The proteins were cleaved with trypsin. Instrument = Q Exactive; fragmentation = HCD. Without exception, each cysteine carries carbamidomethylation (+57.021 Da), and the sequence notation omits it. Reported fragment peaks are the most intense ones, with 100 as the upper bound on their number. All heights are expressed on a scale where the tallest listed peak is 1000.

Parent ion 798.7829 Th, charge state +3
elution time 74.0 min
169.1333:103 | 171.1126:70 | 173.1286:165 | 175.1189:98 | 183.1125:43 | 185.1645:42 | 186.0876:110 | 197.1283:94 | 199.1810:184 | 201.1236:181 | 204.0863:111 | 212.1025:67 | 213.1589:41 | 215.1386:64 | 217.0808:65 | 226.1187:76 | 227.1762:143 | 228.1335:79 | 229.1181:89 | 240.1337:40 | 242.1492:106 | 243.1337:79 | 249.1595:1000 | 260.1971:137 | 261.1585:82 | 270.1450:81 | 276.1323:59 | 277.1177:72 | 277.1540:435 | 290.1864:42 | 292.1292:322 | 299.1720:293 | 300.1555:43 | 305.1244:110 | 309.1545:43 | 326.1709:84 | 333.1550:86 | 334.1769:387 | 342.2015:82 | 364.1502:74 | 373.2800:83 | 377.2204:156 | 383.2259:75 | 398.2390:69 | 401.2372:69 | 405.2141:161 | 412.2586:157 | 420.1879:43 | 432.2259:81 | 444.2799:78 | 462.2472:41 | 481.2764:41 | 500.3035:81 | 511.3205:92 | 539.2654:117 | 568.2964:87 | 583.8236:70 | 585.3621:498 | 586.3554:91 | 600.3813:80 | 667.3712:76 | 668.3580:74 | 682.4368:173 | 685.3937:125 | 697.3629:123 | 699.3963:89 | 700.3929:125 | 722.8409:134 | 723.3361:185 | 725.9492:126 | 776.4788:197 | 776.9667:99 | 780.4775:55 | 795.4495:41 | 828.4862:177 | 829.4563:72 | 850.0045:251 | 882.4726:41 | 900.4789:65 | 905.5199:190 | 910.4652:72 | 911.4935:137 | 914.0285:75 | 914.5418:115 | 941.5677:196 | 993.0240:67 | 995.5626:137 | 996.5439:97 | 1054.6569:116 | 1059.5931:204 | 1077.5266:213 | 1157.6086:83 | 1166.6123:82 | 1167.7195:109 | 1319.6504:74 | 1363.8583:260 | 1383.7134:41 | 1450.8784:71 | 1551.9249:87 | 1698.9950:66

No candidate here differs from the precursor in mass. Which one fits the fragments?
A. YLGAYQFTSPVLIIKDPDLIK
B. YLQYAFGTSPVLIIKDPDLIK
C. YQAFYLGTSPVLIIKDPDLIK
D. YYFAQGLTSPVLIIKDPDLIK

A, that is, YLGAYQFTSPVLIIKDPDLIK.

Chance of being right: 99%
Annotation:
260.20,y2
373.28,y3
585.36,y5
700.39,y6
828.49,y7
941.57,y8
1054.66,y9
1167.72,y10
1363.86,y12
682.44,y12++
1450.88,y13
725.95,y13++
1551.92,y14
776.48,y14++
1699.00,y15
850.00,y15++
914.03,y16++
995.56,y17++
1059.59,y19++
277.15,b2
334.18,b3
405.21,b4
905.52,y16-NH3++
249.16,a2
377.22,a4
169.13,PV-CO internal
171.11,LG internal
185.16,VL-CO internal
197.13,PV internal
199.18,LI-CO internal
201.12,DL-CO internal
213.16,VL internal
227.18,LI internal
229.12,DL internal
242.15,LGA internal
276.13,QF internal
292.13,YQ internal
326.17,PDL internal
342.20,DLI internal
420.19,GAYQ internal